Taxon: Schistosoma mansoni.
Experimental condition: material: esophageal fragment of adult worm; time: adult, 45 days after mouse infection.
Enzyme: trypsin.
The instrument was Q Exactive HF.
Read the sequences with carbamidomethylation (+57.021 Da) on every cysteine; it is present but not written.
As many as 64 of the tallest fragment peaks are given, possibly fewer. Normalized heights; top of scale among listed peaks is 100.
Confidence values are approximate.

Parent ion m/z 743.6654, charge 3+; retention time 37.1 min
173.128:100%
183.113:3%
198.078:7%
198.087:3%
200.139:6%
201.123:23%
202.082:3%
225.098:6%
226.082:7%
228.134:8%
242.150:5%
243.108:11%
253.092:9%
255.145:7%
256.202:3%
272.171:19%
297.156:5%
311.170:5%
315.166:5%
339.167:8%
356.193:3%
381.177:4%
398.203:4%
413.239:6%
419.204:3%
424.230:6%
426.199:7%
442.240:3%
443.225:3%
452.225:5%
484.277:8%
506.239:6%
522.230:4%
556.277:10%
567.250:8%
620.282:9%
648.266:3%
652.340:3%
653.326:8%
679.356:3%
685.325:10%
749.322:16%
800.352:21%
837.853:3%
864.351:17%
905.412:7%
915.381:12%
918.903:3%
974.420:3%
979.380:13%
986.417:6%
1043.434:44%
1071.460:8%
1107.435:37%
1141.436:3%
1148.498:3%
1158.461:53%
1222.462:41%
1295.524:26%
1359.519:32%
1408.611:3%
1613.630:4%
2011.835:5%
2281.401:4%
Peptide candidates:
#1 SLQNLSNLHDGADDENSM(ox)PR (98%)
Mods: oxidation on M18
Molecular formula: C88H141N29O37S
Monoisotopic mass: 2227.9764 Da
Mass error: -0.9 ppm
Share of listed intensity explained: 82%
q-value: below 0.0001
Fragment ions: a2 173.128; b2-18 183.113; int NL-28 200.139; b2 201.123; int SN 202.082; int HD-28 225.098; int NL 228.134; int LQ 242.150; int QN 243.108; int HD 253.092; y2-17 255.145; y2 272.171; int NLS-18 297.156; b3-18 311.170; int NLS 315.166; int LQN 356.193; y3 419.204; b4-17 426.199; y4-64 442.240; b4 443.225; int SNLH 452.225; y4 506.239; y5 620.282; y6-64 685.325; y6 749.322; y7-64 800.352; y7 864.351; y8-64 915.381; y8 979.380; y9-64 986.417; y10-64 1043.434; y10 1107.435; y11-64 1158.461; y11 1222.462; y12-64 1295.524; y12 1359.519; y13-64 1408.611; y18-17 2011.835